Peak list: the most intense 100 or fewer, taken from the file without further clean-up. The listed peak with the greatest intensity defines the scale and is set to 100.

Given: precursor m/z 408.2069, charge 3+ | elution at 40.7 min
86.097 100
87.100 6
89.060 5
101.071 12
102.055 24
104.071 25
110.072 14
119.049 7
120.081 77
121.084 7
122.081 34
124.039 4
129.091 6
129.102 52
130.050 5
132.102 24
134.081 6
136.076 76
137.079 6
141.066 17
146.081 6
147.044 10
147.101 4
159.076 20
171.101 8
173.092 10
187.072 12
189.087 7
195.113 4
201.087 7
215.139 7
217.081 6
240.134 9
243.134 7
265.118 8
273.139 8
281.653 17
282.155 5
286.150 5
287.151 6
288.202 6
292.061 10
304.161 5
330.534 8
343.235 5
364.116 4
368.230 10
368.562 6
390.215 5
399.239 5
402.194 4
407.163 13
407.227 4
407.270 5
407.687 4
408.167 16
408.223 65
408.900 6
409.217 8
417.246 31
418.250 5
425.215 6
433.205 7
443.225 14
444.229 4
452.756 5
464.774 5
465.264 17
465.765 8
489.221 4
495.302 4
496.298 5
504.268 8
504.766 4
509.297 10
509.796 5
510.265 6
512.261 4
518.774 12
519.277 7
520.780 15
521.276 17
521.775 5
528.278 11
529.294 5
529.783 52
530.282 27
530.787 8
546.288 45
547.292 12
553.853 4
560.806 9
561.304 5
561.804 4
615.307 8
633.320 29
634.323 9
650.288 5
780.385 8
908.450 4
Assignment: GEKQFSEERI 99%
Formula: C52H83N15O19; Mass error: -0.1 ppm; Intensity explained: 38%; From protein: Flap endonuclease 1 (FEN1, P39748); Protein positions: 312-321; Taxon: Homo sapiens; Precursor neutral mass: 1221.599 Da
Peaks accounted for: 86.097 [imm L/I]; 87.100 [imm L/I iso1]; 101.071 [imm Q]; 102.055 [imm E]; 120.081 [imm F]; 121.084 [imm F iso1]; 132.102 [y1+]; 159.076 [a2+]; 187.072 [b2+]; 288.202 [y2+]; 399.239 [y3-H2O+]; 417.246 [y3+]; 418.250 [y3+ iso1]; 425.215 [b4-H2O+]; 443.225 [b4+]; 444.229 [b4+ iso1]; 510.265 [y8-NH3++]; 518.774 [y8++]; 519.277 [y8++ iso1]; 528.278 [y4-H2O+]; 546.288 [y4+]; 547.292 [y4+ iso1]; 615.307 [y5-H2O+]; 633.320 [y5+]; 634.323 [y5+ iso1]; 780.385 [y6+]; 908.450 [y7+]

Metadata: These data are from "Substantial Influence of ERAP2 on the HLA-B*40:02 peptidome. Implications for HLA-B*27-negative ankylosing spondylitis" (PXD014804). Taxon: Homo sapiens. Sample details: strain: HMy2.C1R transfected with HLA-B*40:02; material: B lymphoblastoid cells; extract: HLA class I-bound peptides (W6/32 immunoaffinity, acid elution). No enzymatic digestion preceded the measurement of these peptides. Fragmentation: HCD; instrument: Q Exactive.